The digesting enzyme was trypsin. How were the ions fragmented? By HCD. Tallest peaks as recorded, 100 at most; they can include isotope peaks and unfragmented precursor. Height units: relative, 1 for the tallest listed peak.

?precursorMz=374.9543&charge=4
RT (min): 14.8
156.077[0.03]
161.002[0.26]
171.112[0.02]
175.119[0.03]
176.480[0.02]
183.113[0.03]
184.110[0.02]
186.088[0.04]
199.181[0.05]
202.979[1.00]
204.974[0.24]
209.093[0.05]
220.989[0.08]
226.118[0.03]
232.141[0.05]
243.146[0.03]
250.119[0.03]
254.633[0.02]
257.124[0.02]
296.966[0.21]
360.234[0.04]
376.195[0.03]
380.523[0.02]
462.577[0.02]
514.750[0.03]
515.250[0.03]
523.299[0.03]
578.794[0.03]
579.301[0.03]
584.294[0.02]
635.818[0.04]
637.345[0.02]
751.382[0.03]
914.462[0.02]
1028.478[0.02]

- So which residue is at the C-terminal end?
  Arginine (R)

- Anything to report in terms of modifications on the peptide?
  No, none.

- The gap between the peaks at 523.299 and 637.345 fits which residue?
  With a residue mass of 114.043, asparagine (N) matches the gap of 114.046.

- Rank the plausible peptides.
  LINKNYNNYKGR
How sure: 0.99

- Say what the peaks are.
  232.141 → y2
199.181 → a2
360.234 → y3
635.818 → y10^2
514.750 → y8^2
578.794 → y9^2
579.301 → y9^2 13C
751.382 → y6
515.250 → y8^2 13C
523.299 → y4
175.119 → y1
1028.478 → y8
637.345 → y5
914.462 → y7

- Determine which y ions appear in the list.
  y1, y2, y3, y4, y5, y6, y7, y8, y9 and y10.

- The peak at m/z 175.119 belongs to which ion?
  It is y1 at m/z 175.119: the last residue (R), charge 1+.

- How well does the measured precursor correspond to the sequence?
  -1.0 ppm, based on a calculated m/z of 374.9547.